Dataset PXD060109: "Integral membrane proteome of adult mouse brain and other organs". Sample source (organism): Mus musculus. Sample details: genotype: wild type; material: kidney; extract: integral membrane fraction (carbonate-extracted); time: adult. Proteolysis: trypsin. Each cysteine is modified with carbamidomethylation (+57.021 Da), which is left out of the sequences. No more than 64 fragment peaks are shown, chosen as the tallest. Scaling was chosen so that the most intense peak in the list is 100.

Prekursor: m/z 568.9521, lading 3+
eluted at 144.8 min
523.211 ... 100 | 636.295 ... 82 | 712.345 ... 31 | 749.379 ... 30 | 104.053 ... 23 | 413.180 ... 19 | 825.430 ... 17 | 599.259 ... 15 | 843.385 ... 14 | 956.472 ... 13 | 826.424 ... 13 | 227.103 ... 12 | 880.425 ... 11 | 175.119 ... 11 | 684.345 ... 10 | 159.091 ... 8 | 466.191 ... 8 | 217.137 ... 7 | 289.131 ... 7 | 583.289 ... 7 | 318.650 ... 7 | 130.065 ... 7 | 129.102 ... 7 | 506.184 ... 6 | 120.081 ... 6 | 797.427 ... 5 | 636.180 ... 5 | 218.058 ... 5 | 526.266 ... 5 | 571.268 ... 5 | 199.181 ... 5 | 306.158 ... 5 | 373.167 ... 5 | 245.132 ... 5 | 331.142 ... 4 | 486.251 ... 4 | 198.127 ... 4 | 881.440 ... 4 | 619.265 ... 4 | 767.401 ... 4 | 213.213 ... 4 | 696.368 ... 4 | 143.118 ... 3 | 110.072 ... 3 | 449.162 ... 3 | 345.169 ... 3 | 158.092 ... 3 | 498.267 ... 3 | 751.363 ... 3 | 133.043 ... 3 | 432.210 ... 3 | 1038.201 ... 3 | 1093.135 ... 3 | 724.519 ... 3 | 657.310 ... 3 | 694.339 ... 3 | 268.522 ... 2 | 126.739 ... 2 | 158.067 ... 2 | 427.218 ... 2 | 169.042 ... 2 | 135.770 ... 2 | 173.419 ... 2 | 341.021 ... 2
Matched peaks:
m/z 175.119: y1 +R
m/z 306.158: y2 +M
m/z 466.191: y3 +C
m/z 523.211: y4 +G
m/z 636.295: y5 +L
m/z 318.650: y5++
m/z 749.379: y6 +I
m/z 880.425: y7 +M
m/z 526.266: b4
m/z 712.345: b5 +W
m/z 825.430: b6 +L
m/z 956.472: b7 +M
m/z 158.092: y1-NH3
m/z 289.131: y2-NH3
m/z 449.162: y3-NH3
m/z 506.184: y4-NH3
m/z 619.265: y5-NH3
m/z 694.339: b5-H2O
m/z 498.267: a4
m/z 217.137: int(LM-CO)
m/z 218.058: int(GC)
m/z 227.103: int(PE)
m/z 245.132: int(LM)
m/z 331.142: int(LGC)
m/z 345.169: int(WW-CO)
m/z 373.167: int(WW)
m/z 413.180: int(PEW)
m/z 486.251: int(WWL)
m/z 599.259: int(PEWW)
m/z 843.385: int(PEWWLM)
m/z 104.053: immonium M
m/z 133.043: immonium C(cam)
m/z 159.091: immonium W
ID: IPEWWLMILGCMR
Assignment confidence: 0.99
Modifications: only the fixed ones; Molecular formula: C79H121N19O17S3; Precursor error: -0.3 ppm; Cleavages seen: 9 of 12; Source protein: Acyl-coenzyme A synthetase ACSM2, mitochondrial (Acsm2, Q8K0L3); Organism: Mus musculus; Precursor neutral mass: 1703.834 Da